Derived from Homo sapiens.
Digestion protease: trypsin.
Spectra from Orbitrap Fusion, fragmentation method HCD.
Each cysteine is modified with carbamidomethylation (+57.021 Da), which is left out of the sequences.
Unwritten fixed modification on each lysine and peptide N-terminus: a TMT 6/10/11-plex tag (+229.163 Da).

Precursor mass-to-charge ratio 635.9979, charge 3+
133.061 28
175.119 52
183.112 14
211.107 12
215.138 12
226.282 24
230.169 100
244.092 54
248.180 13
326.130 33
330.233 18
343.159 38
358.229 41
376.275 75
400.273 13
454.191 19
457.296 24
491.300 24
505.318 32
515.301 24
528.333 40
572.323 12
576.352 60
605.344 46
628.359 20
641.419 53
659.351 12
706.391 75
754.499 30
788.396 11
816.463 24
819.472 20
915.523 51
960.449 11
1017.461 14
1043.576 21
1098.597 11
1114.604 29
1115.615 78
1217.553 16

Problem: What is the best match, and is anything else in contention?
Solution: GIN[+0.9840]GSEGDGAEIAEK
P(correct): 99%
Other contenders: none

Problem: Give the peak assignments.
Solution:
230.169 → whole tag
376.275 → y1
576.352 → y3
244.092 → DGA internal
505.318 → y2
515.301 → b3
1043.576 → y8-18
1217.553 → b11
1017.461 → b9
400.273 → b2
659.351 → b5
572.323 → b4
788.396 → b6
960.449 → b8

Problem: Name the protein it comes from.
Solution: Cytoplasmic dynein 2 light intermediate chain 1 (DYNC2LI1, Q8TCX1), residues 18 to 32.

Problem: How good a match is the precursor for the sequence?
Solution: Error -0.7 ppm vs. calculated m/z 635.9984.